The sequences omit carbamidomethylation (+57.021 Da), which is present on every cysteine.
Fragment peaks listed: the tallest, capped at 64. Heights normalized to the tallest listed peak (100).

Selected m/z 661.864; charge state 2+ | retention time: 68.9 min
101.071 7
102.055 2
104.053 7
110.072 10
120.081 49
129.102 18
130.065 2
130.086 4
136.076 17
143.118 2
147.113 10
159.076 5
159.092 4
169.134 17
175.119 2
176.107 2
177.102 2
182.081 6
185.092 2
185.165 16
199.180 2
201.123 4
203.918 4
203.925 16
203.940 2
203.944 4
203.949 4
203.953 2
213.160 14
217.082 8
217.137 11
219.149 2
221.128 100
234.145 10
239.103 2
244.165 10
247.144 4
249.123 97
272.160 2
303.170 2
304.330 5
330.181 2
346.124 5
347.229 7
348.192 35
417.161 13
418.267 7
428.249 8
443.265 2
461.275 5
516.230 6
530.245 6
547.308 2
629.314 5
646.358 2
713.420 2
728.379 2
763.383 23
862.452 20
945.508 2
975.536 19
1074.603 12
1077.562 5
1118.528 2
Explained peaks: 147.113 is y1; 234.145 is y2; 347.229 is y3; 418.267 is y4; 547.308 is y5; 763.383 is y7; 862.452 is y8; 975.536 is y9; 1074.603 is y10; 249.123 is b2; 348.192 is b3; 461.275 is b4; 129.102 is y1-H2O; 130.086 is y1-NH3; 330.181 is b3-H2O; 443.265 is b4-H2O; 221.128 is a2; 185.165 is internal-VL-CO; 201.123 is internal-IS; 213.160 is internal-VL; 217.082 is internal-SE; 219.149 is internal-FV-CO; 247.144 is internal-FV; 272.160 is internal-AIS; 346.124 is internal-SEE; 417.161 is internal-SEEA; 102.055 is imm(E); 120.081 is imm(F)
Peptide: TFVLVSEEAISK [firm, 99%]
PTMs: none | Calculated mass: 1321.7129 Da | Backbone bonds with an ion: 9 of 11

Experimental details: The protease used was trypsin. Which instrument? Q Exactive.